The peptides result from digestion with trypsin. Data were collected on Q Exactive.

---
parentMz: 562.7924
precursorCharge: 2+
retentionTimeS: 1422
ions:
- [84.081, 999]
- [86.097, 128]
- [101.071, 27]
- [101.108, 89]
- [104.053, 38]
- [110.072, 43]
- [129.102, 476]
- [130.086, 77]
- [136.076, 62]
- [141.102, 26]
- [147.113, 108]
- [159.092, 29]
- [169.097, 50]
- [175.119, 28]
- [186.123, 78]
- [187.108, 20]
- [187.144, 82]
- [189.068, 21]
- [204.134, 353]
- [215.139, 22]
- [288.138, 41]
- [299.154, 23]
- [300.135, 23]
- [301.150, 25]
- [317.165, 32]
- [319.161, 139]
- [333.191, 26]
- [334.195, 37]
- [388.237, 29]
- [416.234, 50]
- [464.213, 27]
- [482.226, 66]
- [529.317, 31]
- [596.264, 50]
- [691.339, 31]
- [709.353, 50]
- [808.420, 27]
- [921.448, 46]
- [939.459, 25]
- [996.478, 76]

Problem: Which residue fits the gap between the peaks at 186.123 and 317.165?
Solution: They sit 131.042 apart, and that matches methionine (M) (residue mass 131.040).

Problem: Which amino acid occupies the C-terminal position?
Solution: Lysine, K.

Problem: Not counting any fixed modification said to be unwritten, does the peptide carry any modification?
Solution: Reportable modification: yes; deamidation on N8.

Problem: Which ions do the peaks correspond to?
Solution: 147.113 (y1), 204.134 (y2), 319.161 (y3), 482.226 (y4), 596.264 (y5), 709.353 (y6), 808.420 (y7), 939.459 (y8), 996.478 (y9), 186.123 (b2), 317.165 (b3), 416.234 (b4), 529.317 (b5), 921.448 (b8), 129.102 (y1-H2O), 130.086 (y1-NH3), 187.108 (y2-NH3), 301.150 (y3-H2O), 464.213 (y4-H2O), 169.097 (b2-NH3), 299.154 (b3-H2O), 300.135 (b3-NH3), 101.108 (a1), 388.237 (a4), 189.068 (int. GM), 288.138 (int. GMV), 84.081 (Imm-K-NH3), 86.097 (Imm-L/I), 104.053 (Imm-M), 136.076 (Imm-Y)

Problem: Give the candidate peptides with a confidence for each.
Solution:
1. KGMVLNYN(deam)GK	0.99

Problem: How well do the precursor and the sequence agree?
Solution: The deviation from the calculated m/z of 562.7921 is +0.6 ppm.

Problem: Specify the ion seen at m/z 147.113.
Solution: Peak m/z 147.113 -> y1: the last residue (K), charge 1+.

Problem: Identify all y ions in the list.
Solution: y1, y2, y3, y4, y5, y6, y7, y8 and y9.

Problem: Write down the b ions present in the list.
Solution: b2, b3, b4, b5 and b8.